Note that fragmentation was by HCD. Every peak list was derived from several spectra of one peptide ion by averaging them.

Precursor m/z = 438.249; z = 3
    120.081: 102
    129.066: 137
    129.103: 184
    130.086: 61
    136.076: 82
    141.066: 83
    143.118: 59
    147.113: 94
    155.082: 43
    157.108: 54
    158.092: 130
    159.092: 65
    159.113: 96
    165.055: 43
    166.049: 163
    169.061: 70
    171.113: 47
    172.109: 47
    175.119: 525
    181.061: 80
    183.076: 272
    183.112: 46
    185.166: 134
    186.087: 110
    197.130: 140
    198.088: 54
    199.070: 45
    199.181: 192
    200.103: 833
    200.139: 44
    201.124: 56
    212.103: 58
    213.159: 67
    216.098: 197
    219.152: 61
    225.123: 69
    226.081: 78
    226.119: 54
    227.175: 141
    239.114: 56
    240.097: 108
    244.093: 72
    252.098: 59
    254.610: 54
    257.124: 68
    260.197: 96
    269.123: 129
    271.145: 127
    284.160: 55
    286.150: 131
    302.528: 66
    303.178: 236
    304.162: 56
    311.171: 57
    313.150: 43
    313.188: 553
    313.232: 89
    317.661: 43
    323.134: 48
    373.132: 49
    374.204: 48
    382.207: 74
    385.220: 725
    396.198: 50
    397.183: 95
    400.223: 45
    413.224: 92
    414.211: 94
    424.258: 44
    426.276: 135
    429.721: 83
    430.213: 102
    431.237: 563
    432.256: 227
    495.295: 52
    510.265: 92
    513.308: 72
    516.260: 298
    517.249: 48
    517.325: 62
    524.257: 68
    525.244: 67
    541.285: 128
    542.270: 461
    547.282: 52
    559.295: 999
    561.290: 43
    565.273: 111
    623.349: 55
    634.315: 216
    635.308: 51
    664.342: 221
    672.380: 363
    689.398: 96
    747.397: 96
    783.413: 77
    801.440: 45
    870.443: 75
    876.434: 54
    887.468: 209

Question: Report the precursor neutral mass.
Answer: Mass (neutral) 1311.725 Da, computed as (m/z − 1.00728) × 3.

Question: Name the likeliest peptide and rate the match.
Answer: AQLLSQIQQQR, probability 99%

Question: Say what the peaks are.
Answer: 157.108 (y1-H2O), 158.092 (y1-NH3), 172.109 (a2), 175.119 (y1), 183.076 (b2-NH3), 183.112 (internal LS-H2O), 198.088 (internal SQ-H2O), 199.181 (internal LL-CO), 200.103 (b2), 201.124 (internal LS), 216.098 (internal SQ), 227.175 (internal LL), 257.124 (internal QQ), 286.150 (y2-NH3), 303.178 (y2), 313.188 (b3), 413.224 (y3-H2O), 414.211 (y3-NH3), 426.276 (b4), 431.237 (y3), 495.295 (b5-H2O), 513.308 (b5), 541.285 (y4-H2O), 542.270 (y4-NH3), 559.295 (y4), 623.349 (b6-H2O), 672.380 (y5), 783.413 (y6-NH3), 870.443 (y7-NH3), 887.468 (y7)

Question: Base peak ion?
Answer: m/z 559.295 corresponds to y4, i.e. the last 4 residues (QQQR), charge 1+.